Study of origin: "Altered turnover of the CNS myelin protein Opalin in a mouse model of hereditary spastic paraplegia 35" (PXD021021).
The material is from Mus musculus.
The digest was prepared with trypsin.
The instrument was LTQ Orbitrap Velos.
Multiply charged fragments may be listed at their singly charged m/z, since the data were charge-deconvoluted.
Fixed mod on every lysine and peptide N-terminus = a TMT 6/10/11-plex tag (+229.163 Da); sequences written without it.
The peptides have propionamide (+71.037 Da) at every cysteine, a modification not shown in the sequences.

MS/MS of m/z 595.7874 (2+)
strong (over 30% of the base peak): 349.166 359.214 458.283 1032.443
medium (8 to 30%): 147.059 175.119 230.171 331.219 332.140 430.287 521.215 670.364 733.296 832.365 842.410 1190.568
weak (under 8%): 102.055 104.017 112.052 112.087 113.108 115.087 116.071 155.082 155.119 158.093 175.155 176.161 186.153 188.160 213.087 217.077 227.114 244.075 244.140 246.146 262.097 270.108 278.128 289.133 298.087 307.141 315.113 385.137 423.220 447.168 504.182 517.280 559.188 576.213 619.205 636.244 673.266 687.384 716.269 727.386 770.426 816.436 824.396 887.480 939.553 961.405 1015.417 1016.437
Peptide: EVPDGDCR, firm, 99%
PTMs: only the fixed ones; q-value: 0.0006; Protein: Fascin (Fscn1, Q61553); Residues: 83-90; Measured neutral mass: 1189.560 Da; Order not fixed by the main ion series: none
Interpreted peaks: 175.119: y1 | 349.166: y2 | 521.215: y4 | 636.244: y5 | 733.296: y6 | 832.365: y7 | 359.214: b1 | 458.283: b2 | 670.364: b4 | 727.386: b5 | 842.410: b6 | 158.093: y1-NH3 | 332.140: y2-NH3 | 447.168: y3-NH3 | 716.269: y6-NH3 | 824.396: b6-H2O | 331.219: a1 | 430.287: a2 | 1190.568: parent | 213.087: PD internal | 270.108: PDG internal | 385.137: PDGD internal | 559.188: PDGDC internal | 102.055: imm. E | 112.087: imm. R-NH3 | 230.171: intact tag